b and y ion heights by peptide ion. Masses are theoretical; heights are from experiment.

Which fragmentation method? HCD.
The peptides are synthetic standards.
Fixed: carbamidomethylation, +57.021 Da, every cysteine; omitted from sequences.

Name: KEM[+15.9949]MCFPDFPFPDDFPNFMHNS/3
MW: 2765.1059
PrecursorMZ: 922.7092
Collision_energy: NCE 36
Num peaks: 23
106.05 7 y_1+
220.09 10 y_2+
258.14 5 b_2+
357.15 66 y_3+
422.16 5 b_6++
423.68 12 y_7++
488.19 21 y_4+
528.20 8 b_8++
536.22 9 b_4+
635.26 12 y_5+
660.77 35 y_11++
696.25 12 b_5+
734.30 8 y_12++
749.30 11 y_6+
843.32 64 b_6+
846.36 100 y_7+
940.37 6 b_7+
993.42 30 y_8+
1055.40 56 b_8+
1108.45 11 y_9+
1202.47 47 b_9+
1223.48 8 y_10+
1320.53 43 y_11+

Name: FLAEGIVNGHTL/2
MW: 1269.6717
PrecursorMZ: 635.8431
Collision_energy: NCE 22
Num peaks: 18
132.10 8 y_1+
261.16 55 b_2+
332.20 22 b_3+
427.23 5 y_4+
461.24 22 b_4+
505.77 16 y_10++
518.26 5 b_5+
541.27 17 y_5+
562.31 7 y_11++
570.30 12 b_11++
631.34 17 b_6+
640.34 46 y_6+
730.41 9 b_7+
753.43 10 y_7+
810.45 48 y_8+
939.49 30 y_9+
1010.53 100 y_10+
1123.61 6 y_11+

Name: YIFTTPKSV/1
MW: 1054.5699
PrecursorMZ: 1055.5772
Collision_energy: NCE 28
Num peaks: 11
277.15 15 b_2+
333.21 6 y_3+
424.22 6 b_3+
430.27 100 y_4+
525.27 5 b_4+
531.31 16 y_5+
626.32 5 b_5+
632.36 10 y_6+
779.43 20 y_7+
851.47 2 b_7+
938.50 15 b_8+

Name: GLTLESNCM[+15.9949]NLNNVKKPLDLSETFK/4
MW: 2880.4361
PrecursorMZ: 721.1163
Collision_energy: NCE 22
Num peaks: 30
147.11 1 y_1+
171.11 21 b_2+
272.16 35 b_3+
294.18 1 y_2+
385.24 8 b_4+
395.23 1 y_3+
514.29 11 b_5+
525.28 2 y_9++
544.97 1 y_14+++
589.33 2 y_10++
601.32 3 b_6+
620.68 1 y_16+++
669.69 3 y_17+++
723.03 13 y_18+++
724.39 3 y_6+
759.93 2 y_13++
761.05 18 y_19+++
790.06 82 y_20+++
816.95 5 y_14++
833.07 100 y_21+++
839.41 1 y_7+
870.77 46 y_22+++
873.49 2 y_15++
904.45 55 y_23+++
930.51 2 y_16++
1004.03 1 y_17++
1049.55 2 y_9+
1084.05 1 y_18++
1184.59 1 y_20++
1249.11 1 y_21++

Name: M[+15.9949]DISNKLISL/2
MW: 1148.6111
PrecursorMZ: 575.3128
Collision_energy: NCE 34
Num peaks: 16
132.10 48 y_1+
219.13 100 y_2+
263.07 69 b_2+
332.22 3 y_3+
353.17 4 b_6++
376.15 46 b_3+
409.71 5 b_7++
463.19 8 b_4+
573.40 6 y_5+
577.23 10 b_5+
687.44 6 y_6+
705.32 23 b_6+
774.47 23 y_7+
818.41 62 b_7+
931.49 21 b_8+
1018.52 4 b_9+

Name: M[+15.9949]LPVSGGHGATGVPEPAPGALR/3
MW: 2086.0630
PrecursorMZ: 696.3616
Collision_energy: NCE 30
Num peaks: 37
175.12 4 y_1+
257.16 9 y_5++
261.13 22 b_2+
288.20 1 y_2+
341.21 16 y_7++
358.18 1 b_3+
398.19 1 b_8++
416.26 1 y_4+
454.25 18 y_9++
457.25 1 b_4+
512.75 1 b_11++
513.31 28 y_5+
541.26 6 b_12++
584.35 4 y_6+
590.79 2 b_13++
681.40 96 y_7+
715.38 4 y_15++
743.89 1 y_16++
772.40 2 y_17++
795.38 2 b_8+
810.45 7 y_8+
815.92 7 y_18++
865.45 3 y_19++
907.50 100 y_9+
913.98 67 y_20++
923.44 3 b_10+
970.52 1 y_21++
1006.57 2 y_10+
1024.49 1 b_11+
1063.59 6 y_11+
1081.51 6 b_12+
1164.64 5 y_12+
1180.58 21 b_13+
1235.67 3 y_13+
1292.70 6 y_14+
1406.67 1 b_15+
1429.75 1 y_15+

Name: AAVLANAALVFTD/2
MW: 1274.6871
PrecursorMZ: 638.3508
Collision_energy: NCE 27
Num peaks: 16
134.04 10 y_1+
143.08 7 b_2+
235.09 100 y_2+
242.15 40 b_3+
355.23 22 b_4+
382.16 31 y_3+
426.27 10 b_5+
481.23 6 y_4+
540.31 12 b_6+
594.31 12 y_5+
611.35 12 b_7+
665.35 10 y_6+
682.39 17 b_8+
795.47 37 b_9+
894.54 37 b_10+
1041.61 5 b_11+

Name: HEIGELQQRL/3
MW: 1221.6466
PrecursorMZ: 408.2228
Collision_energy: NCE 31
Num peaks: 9
132.10 27 y_1+
267.11 72 b_2+
288.20 22 y_2+
380.19 30 b_3+
416.26 97 y_3+
437.21 48 b_4+
544.32 100 y_4+
566.26 100 b_5+
657.40 20 y_5+

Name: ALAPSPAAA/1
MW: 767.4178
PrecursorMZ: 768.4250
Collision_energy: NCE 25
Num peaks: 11
185.13 1 b_2+
256.17 5 b_3+
329.18 51 y_4+
353.22 1 b_4+
416.21 3 y_5+
440.25 7 b_5+
513.27 100 y_6+
537.30 3 b_6+
584.30 23 y_7+
608.34 15 b_7+
679.38 22 b_8+

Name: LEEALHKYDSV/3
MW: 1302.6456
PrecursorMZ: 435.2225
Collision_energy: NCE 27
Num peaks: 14
118.09 25 y_1+
205.12 32 y_2+
243.13 41 b_2+
372.18 5 b_3+
374.68 14 y_6++
431.23 18 y_7++
443.21 4 b_4+
466.75 28 y_8++
531.27 54 y_9++
550.27 4 b_9++
595.79 100 y_10++
748.36 53 y_6+
861.45 15 y_7+
932.48 17 y_8+